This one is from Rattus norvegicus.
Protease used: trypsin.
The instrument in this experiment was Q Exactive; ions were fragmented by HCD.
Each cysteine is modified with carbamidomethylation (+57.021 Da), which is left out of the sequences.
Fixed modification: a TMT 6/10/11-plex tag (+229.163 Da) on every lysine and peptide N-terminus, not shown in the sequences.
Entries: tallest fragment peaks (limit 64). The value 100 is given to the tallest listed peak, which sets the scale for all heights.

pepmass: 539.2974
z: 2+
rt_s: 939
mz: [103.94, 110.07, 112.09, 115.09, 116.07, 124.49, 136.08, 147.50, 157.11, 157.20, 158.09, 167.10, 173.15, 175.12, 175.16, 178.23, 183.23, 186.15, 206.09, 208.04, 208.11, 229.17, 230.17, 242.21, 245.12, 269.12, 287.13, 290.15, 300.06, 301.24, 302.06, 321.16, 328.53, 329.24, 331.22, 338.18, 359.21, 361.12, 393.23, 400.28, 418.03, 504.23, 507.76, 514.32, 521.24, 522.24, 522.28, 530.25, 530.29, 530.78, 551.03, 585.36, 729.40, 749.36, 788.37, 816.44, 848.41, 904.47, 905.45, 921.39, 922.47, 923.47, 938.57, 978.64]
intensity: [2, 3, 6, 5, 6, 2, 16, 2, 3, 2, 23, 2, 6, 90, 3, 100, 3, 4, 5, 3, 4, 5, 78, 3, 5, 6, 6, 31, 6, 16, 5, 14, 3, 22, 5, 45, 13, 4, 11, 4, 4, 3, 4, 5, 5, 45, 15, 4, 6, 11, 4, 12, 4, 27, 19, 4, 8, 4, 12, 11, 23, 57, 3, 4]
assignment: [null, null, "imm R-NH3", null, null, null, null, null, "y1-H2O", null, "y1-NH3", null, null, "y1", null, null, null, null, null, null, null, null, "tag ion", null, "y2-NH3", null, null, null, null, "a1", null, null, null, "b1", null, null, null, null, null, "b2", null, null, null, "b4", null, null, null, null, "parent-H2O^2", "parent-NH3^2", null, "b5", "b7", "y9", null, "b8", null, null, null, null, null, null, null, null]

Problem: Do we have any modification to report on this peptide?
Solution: No, nothing to report.

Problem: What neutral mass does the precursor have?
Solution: From (m/z − 1.00728) × 2 we get 1076.580 Da.

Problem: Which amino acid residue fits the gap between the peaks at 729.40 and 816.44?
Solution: Peak-to-peak difference 87.04; matches serine (S), residue mass 87.03.

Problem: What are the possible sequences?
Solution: VAGGASGSSR
Match probability: 99%